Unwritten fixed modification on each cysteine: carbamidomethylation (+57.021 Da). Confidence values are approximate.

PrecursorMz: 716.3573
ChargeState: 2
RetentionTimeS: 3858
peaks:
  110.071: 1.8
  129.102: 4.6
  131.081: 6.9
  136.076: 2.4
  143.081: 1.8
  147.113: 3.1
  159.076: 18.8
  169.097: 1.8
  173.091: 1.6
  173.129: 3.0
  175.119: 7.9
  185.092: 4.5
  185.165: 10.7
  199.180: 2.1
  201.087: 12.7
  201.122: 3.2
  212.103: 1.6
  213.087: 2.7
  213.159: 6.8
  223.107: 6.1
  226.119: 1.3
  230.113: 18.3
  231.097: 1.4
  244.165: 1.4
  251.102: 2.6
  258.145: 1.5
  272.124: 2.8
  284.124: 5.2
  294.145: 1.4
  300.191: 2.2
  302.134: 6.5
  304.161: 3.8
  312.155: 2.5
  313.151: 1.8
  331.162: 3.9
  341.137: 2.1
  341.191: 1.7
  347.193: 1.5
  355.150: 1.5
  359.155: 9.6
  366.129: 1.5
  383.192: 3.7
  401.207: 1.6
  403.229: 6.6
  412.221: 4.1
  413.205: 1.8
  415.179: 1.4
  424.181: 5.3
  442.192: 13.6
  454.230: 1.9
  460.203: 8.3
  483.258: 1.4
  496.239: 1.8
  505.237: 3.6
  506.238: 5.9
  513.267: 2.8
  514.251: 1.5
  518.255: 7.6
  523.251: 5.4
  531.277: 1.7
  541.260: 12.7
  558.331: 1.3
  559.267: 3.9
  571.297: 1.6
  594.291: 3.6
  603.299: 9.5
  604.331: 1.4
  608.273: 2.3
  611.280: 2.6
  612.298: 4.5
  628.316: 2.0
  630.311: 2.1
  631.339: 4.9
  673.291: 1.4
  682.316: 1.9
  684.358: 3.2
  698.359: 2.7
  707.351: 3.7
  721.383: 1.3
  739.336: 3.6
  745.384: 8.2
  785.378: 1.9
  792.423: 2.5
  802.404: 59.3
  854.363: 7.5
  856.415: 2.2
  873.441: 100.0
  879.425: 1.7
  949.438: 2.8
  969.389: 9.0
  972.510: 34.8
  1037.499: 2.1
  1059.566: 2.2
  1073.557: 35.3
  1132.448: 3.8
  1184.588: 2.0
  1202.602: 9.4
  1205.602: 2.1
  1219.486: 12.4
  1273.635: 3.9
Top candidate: SAAETVAGNIDVER
Estimated confidence: 99%
Modifications: none
Formula: C58H98N18O24
Calculated monoisotopic mass: 1430.7001 Da
Intensity explained: 70%
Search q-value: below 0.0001
Ions assigned: 131.081 [a2+] | 143.081 [internal-AA] | 159.076 [b2+] | 173.091 [internal-AE-CO] | 173.129 [internal-TV-CO] | 175.119 [y1+] | 201.087 [internal-AE] | 201.122 [internal-TV] | 212.103 [b3-H2O+] | 213.087 [internal-ET-H2O] | 230.113 [b3+] | 231.097 [internal-ET] | 272.124 [internal-AAE] | 284.124 [internal-AET-H2O] | 302.134 [internal-AET] | 304.161 [y2+] | 331.162 [a4+] | 359.155 [b4+] | 403.229 [y3+] | 442.192 [b5-H2O+] | 460.203 [b5+] | 518.255 [y4+] | 531.277 [a6+] | 541.260 [b6-H2O+] | 559.267 [b6+] | 612.298 [b7-H2O+] | 628.316 [y12-H2O++] | 630.311 [b7+] | 631.339 [y5+] | 707.351 [precursor-H2O++] | 745.384 [y6+] | 785.378 [y7-NH3+] | 802.404 [y7+] | 856.415 [y8-NH3+] | 873.441 [y8+] | 972.510 [y9+] | 1073.557 [y10+] | 1184.588 [y11-H2O+] | 1202.602 [y11+] | 1273.635 [y12+]

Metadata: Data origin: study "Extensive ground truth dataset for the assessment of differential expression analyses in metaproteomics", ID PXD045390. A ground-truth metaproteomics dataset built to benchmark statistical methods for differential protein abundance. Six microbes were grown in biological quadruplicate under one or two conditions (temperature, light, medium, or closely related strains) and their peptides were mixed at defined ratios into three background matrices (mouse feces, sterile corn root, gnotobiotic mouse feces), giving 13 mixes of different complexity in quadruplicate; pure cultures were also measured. Proteolytic enzyme: trypsin. Precursors were fragmented using HCD; instrument: Orbitrap Exploris 480.